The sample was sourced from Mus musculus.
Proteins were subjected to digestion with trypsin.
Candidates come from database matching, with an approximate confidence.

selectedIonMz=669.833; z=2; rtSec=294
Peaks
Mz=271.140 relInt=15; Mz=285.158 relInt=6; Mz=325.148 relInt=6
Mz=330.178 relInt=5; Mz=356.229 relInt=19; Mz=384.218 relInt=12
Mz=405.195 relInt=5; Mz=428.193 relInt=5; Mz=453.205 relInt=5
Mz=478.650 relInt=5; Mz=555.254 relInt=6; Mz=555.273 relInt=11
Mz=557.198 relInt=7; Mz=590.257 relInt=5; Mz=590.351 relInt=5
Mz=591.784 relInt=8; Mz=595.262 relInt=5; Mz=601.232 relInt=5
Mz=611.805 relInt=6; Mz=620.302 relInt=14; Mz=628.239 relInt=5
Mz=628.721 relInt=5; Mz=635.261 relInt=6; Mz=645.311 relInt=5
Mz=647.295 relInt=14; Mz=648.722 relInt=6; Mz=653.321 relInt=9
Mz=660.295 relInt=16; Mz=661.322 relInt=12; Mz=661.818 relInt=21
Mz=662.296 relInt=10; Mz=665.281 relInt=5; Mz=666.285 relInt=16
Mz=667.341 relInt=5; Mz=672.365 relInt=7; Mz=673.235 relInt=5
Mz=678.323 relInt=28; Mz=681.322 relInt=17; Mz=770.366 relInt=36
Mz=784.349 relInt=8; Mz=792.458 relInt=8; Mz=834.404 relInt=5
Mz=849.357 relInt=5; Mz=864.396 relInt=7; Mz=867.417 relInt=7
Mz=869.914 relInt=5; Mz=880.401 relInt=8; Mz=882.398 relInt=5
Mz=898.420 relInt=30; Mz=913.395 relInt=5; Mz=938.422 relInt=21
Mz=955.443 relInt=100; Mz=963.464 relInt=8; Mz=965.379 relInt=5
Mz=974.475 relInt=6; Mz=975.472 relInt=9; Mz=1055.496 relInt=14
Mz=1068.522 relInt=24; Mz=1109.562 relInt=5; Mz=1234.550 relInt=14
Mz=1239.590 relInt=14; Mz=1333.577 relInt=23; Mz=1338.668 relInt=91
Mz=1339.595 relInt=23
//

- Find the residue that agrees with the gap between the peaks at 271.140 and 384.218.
  Subtraction gives 113.078, which matches the residue mass of leucine or isoleucine (L/I) (113.084).

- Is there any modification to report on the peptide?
  The answer is no.

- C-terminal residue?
  Lysine, i.e. K.

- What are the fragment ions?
  y5 at 555.273, y7 at 770.366, y8 at 898.420, y9 at 955.443, y10 at 1068.522, y11(2+) at 591.784, y12 at 1239.590, y12(2+) at 620.302, b3 at 271.140, b4 at 384.218, y8-H2O at 880.401, y9-NH3 at 938.422, b7-NH3 at 653.321, a4 at 356.229, prec-NH3(2+) at 661.322

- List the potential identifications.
  - VGNIGQTNYASSK, probability 0.99

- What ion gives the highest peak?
  The identity of the m/z 955.443 peak is y9: the last 9 residues (GQTNYASSK), charge 1+.

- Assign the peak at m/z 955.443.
  The ion y9 accounts for m/z 955.443: the last 9 residues (GQTNYASSK), charge 1+.

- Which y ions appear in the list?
  y5, y7, y8, y9, y10, y11 and y12.